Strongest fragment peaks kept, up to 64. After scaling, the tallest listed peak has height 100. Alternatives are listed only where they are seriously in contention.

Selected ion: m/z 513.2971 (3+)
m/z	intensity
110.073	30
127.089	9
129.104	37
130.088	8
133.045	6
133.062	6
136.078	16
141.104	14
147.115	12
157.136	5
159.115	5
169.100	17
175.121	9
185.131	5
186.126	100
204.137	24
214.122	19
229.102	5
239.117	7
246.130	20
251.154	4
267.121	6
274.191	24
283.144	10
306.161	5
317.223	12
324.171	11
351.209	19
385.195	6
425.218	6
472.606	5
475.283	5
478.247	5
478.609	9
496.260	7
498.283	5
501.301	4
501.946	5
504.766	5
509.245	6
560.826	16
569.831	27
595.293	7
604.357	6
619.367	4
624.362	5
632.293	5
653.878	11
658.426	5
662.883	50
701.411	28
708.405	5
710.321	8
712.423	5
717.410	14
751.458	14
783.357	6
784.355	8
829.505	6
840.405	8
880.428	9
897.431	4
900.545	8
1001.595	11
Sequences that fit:
1. NVSVHTAKPGMVIGK [99%]
Theoretical neutral mass: 1536.8446 Da; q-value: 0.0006; Observed mass: 1536.869 Da; Specificity: one end was not made by the enzyme
Identified fragments: 147.115 = y1; 204.137 = y2; 317.223 = y3; 159.115 = y3²⁺; 604.357 = y6; 701.411 = y7; 351.209 = y7²⁺; 829.505 = y8; 900.545 = y9; 1001.595 = y10; 501.301 = y10²⁺; 569.831 = y11²⁺; 619.367 = y12²⁺; 662.883 = y13²⁺; 712.423 = y14²⁺; 475.283 = y14³⁺; 214.122 = b2; 129.104 = y1-H2O; 130.088 = y1-NH3; 560.826 = y11-H2O²⁺; 653.878 = y13-H2O²⁺; 283.144 = b3-H2O; 186.126 = a2; 239.117 = internal HT; 306.161 = internal SVH-H2O; 324.171 = internal SVH; 385.195 = internal PGMV; 425.218 = internal SVHT; 498.283 = internal PGMVI; 110.073 = immonium H

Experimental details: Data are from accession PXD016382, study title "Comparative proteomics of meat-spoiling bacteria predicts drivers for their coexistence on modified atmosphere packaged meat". Recorded for this sample: material: bacterial cells; medium: meat simulation medium; time: exponential growth phase. The digestion used trypsin. The mass spectrometer used was Q Exactive HF-X, with HCD as the fragmentation method.